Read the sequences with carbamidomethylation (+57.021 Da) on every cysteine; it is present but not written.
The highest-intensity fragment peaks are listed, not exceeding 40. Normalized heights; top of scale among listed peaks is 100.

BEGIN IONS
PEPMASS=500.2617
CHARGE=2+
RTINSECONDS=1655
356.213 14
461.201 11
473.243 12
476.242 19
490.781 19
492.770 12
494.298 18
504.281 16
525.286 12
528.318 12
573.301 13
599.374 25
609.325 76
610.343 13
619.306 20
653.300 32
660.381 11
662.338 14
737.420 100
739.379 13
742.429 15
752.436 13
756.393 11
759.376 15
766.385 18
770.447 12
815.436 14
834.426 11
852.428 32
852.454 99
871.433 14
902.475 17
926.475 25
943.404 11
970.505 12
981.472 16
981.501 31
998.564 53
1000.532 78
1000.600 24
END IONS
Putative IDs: {"FDKDFISK": "99%"}
PTMs: none | Calculated mass: 998.5073 Da | Precursor error: +1.5 ppm | Bond coverage: 6 of 7 | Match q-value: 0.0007 | From protein: Aminomethyltransferase (gcvT, A0A3M7LE30) | Location: 260-267 | Precursor neutral mass: 998.509 Da
Identified fragments: 494.298 y4, 504.281 int. KDFI, 609.325 y5, 653.300 b5, 737.420 y6, 766.385 b6, 834.426 y7-H2O, 852.454 y7

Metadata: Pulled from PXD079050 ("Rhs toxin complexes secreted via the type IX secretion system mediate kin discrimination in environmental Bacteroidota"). The biological source of the sample is Chryseobacterium nematophagum. The sample: material: culture supernatant (secreted proteins); time: overnight culture; extract: TCA precipitation. The enzyme used for digestion was trypsin. Instrument = timsTOF HT.